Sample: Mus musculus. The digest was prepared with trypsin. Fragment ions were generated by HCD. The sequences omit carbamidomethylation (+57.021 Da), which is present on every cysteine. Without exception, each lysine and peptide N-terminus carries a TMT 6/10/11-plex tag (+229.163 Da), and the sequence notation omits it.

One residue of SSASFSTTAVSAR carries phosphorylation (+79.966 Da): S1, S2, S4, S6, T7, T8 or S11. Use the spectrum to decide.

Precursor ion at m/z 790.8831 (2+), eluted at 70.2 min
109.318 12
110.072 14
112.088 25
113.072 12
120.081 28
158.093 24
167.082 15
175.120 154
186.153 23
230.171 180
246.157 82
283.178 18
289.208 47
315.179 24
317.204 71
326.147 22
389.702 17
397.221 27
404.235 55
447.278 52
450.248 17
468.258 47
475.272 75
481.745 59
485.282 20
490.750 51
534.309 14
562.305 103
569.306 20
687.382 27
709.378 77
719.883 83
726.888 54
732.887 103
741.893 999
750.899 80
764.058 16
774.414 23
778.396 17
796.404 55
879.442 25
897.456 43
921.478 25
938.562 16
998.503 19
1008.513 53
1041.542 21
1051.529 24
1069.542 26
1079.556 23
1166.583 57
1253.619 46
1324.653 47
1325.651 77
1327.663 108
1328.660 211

S11, not T8, is consistent with b_8 at 998.503 and b_9 at 1069.542. Putting the modification on S11 matches b_7 at 897.456, b_8 at 998.503 and b_9 at 1069.542; putting it on T7 does not. S11 fits b_6 at 796.404, b_7 at 897.456 and b_9 at 1069.542; the alternative, S6, fails to. The site turns out to be S11: SSASFSTTAVS(+79.97)AR.

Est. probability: 98%
Interpreted peaks:
m/z 175.12: y_1
m/z 246.16: y_2
m/z 317.20: b_1
m/z 404.24: b_2
m/z 475.27: b_3
m/z 562.31: b_4
m/z 709.38: b_5
m/z 796.40: b_6
m/z 897.46: b_7
m/z 998.50: b_8
m/z 1069.54: b_9
m/z 158.09: y_1-NH3
m/z 315.18: y_3-H3PO4
m/z 485.28: y_5-H3PO4
m/z 687.38: y_7-H3PO4
m/z 774.41: y_8-H3PO4
m/z 921.48: y_9-H3PO4
m/z 1008.51: y_10-H3PO4
m/z 1079.56: y_11-H3PO4
m/z 1166.58: y_12-H3PO4
m/z 778.40: b_6-H2O
m/z 879.44: b_7-H2O
m/z 1051.53: b_9-H2O
m/z 289.21: a_1
m/z 447.28: a_3
m/z 534.31: a_4
m/z 1041.54: a_9
m/z 741.89: precursor-H3PO4++
m/z 112.09: imm. R-NH3
m/z 120.08: imm. F
m/z 230.17: cleaved tag